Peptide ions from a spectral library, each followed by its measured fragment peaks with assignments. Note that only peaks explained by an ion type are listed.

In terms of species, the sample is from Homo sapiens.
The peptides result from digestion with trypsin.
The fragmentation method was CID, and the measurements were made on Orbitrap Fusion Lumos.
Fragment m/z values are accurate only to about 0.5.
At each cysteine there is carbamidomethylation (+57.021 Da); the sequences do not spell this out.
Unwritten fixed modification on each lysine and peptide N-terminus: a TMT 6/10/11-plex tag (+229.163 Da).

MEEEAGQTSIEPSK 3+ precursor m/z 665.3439
280.76 8 y3^2+
345.29 6 y4^2+
376.35 5 y1
463.38 5 y2
502.77 3 b7^2+
553.39 15 b8^2+
560.42 84 y3
561.41 6 y3 13C
587.97 32 b9-H2O^2+
596.83 8 b9^2+
644.47 100 b10-H2O^2+
653.45 20 b10^2+
689.47 46 y4
690.41 4 y4 13C
709.00 19 b11-H2O^2+
717.90 50 b11^2+
748.40 3 b4
802.58 6 y5
819.31 4 b5
889.63 3 y6
1004.54 8 b7
1005.52 1 b7 13C
1105.58 6 b8
1174.55 5 b9-H2O
1175.49 2 b9-H2O 13C
1192.62 3 b9
1305.75 4 b10
1434.73 5 b11
1435.69 2 b11 13C
Confidence: high, 99%

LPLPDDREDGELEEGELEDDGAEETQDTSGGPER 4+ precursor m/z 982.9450
401.27 13 y3
458.34 24 y4
515.33 51 y5
516.32 19 y5 13C
583.51 6 b8^2+
602.37 41 y6
603.35 21 y6 13C
641.20 15 b9^2+
653.49 6 y12^2+
669.65 6 b10^2+
703.44 26 y7
704.49 13 y7 13C
733.91 19 b11^2+
765.52 8 b5
790.82 57 b12^2+
800.49 5 y8-H2O
801.44 6 y8-NH3
818.42 46 y8
819.47 15 y8 13C
855.06 35 b13^2+
919.84 78 b14^2+
946.52 22 y9
947.51 16 y9 13C
948.36 21 b15^2+
1012.48 46 b16^2+
1029.55 8 y10-H2O
1046.63 6 y20^2+
1047.58 35 y10
1048.53 18 y10 13C
1069.34 59 b17^2+
1111.02 26 y21^2+
1133.50 100 b18^2+
1158.53 23 y11-H2O
1191.51 27 b19^2+
1252.73 11 a9
1277.43 23 b21^2+
1303.78 6 b22-H2O^2+
1305.62 15 y12
1306.62 15 y12 13C
1377.50 43 b23^2+
1433.53 13 y14
1441.99 35 b24^2+
Confidence: high, 99%

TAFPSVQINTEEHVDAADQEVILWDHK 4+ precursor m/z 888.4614
376.33 37 y1
402.36 17 b2
407.92 38 y4^2+
513.33 90 y2
514.47 28 y2 13C
549.35 34 b3
628.44 54 y3
715.53 21 b5-H2O
733.45 33 b5
814.58 100 y4
832.52 33 b6
842.52 27 b13^2+
927.55 59 y5
928.53 43 y5 13C
934.86 62 y14^2+
949.91 59 b15^2+
960.63 48 b7
961.60 25 b7 13C
1003.50 54 y15^2+
1020.94 75 b17^2+
1040.68 31 y6
1041.64 24 y6 13C
1067.81 19 y16^2+
1073.62 34 b8
1078.33 56 b18^2+
1132.39 49 y17^2+
1206.94 49 b20^2+
1546.85 20 b12
Confidence: high, 99%

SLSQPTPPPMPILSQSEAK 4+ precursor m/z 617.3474
376.31 44 y1
377.32 4 y1 13C
422.27 45 b6^2+
439.83 8 y6^2+
447.36 60 y2
448.34 8 y2 13C
489.35 4 a3
576.41 25 y3
645.43 36 b4
663.42 29 y4
664.51 6 y4 13C
667.30 12 y10^2+
681.93 3 b11^2+
795.16 11 b13^2+
812.68 100 y13^2+
843.54 71 b6
844.54 16 b6 13C
911.55 3 y15^2+
Confidence: high, 99%

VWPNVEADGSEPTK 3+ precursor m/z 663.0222
287.77 15 y3^2+
329.30 2 b1
376.35 19 y1
377.32 4 y1 13C
513.40 10 b7^2+
515.39 7 b2
556.46 4 y3-H2O
571.08 7 b8^2+
574.47 100 y3
575.54 5 y3 13C
599.43 30 b9^2+
633.91 32 b10-H2O^2+
698.48 63 b11-H2O^2+ or a4
703.49 6 y4
707.48 15 b11^2+
726.50 3 b4
790.45 2 y5
806.41 26 b13^2+
825.56 11 b5
826.56 1 b5 13C
954.58 8 b6
1025.67 5 b7
1140.63 3 b8
1197.67 5 b9
1284.76 2 b10
1413.73 9 b11
1414.77 2 b11 13C
Confidence: high, 99%